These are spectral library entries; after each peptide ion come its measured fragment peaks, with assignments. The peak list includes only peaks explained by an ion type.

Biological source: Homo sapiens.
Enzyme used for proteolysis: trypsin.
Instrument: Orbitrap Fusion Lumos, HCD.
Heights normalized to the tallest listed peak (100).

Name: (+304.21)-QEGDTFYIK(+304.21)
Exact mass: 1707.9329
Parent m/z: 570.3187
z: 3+
120.081=53.6 [imm(F)] | 136.076=49.0 [imm(Y)] | 305.214=6.7 [cleaved tag] | 433.273=17.5 [b(1)+] | 451.320=100.0 [y(1)+] |
562.316=12.9 [b(2)+] | 564.404=58.2 [y(2)+] | 619.337=8.2 [b(3)+] | 727.467=29.3 [y(3)+] | 734.364=31.8 [b(4)+] |
807.417=5.5 [a(5)+] | 817.401=32.1 [b(5)-H2O+] | 835.411=44.4 [b(5)+] | 874.535=3.4 [y(4)+] | 954.485=12.3 [a(6)+] |
964.469=8.2 [b(6)-H2O+] | 982.480=37.5 [b(6)+] | 1117.547=4.0 [a(7)+] | 1145.543=9.2 [b(7)+]
How sure: very strong, 99%

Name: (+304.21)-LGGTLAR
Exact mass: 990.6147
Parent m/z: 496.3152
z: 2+
158.093=19.0 [y(1)-NH3+] | 175.119=100.0 [y(1)+] | 229.130=21.5 [y(2)-NH3+] | 246.156=8.7 [y(2)+] | 305.215=8.2 [cleaved tag] |
329.182=5.3 [int(GGTL)] | 342.214=7.3 [y(3)-NH3+] | 359.240=5.1 [y(3)+] | 390.304=10.2 [a(1)+] | 418.299=20.1 [b(1)+] |
475.321=6.2 [b(2)+] | 487.310=7.7 [p-H2O++] | 517.310=5.8 [y(5)+] | 532.342=14.1 [b(3)+] | 557.305=6.6 [y(6)-NH3+] |
574.331=30.4 [y(6)+] | 605.395=8.8 [a(4)+] | 615.379=18.2 [b(4)-H2O+] | 633.390=75.0 [b(4)+] | 718.479=9.0 [a(5)+] |
728.464=6.8 [b(5)-H2O+] | 746.474=40.0 [b(5)+] | 817.510=16.2 [b(6)+]
How sure: very strong, 99%

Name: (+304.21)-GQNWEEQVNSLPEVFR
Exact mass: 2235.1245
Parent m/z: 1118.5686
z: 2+
175.119=38.3 [y(1)+] | 305.215=39.1 [cleaved tag] | 362.236=26.7 [b(1)+] | 421.255=29.5 [y(3)+] | 490.296=34.0 [b(2)+] |
604.336=39.1 [b(3)+] | 647.351=100.0 [y(5)+] | 760.433=29.7 [y(6)+] | 790.417=26.0 [b(4)+] | 919.459=46.1 [b(5)+] |
961.511=42.9 [y(8)+] | 1048.501=46.7 [b(6)+] | 1109.566=36.5 [p-H2O++] | 1110.056=85.6 [p-NH3++] | 1148.565=23.0 [a(7)+] |
1176.563=25.2 [b(7)+] | 1188.640=33.5 [y(10)+] | 1275.627=27.1 [b(8)+] | 1317.680=49.0 [y(11)+] | 1446.719=31.7 [y(12)+] |
1632.809=35.7 [y(13)+] | 1746.847=26.0 [y(14)+]
How sure: very strong, 99%

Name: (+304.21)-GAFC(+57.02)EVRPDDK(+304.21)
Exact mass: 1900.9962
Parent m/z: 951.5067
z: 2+
305.214=15.8 [cleaved tag] | 362.235=16.2 [b(1)+] | 433.274=12.6 [b(2)+] | 451.320=56.0 [y(1)+] | 566.347=48.4 [y(2)+] |
572.811=14.8 [y(7)-H2O++] | 668.836=51.8 [b(9)++] | 726.348=41.6 [b(10)++] | 778.425=34.4 [y(4)+] | 869.416=22.7 [b(5)+] |
942.495=36.0 [p-H2O++] | 968.479=18.3 [b(6)+] | 1033.596=27.2 [y(6)+] | 1124.579=24.8 [b(7)+] | 1336.665=81.4 [b(9)+] |
1451.692=100.0 [b(10)+]
How sure: very strong, 99%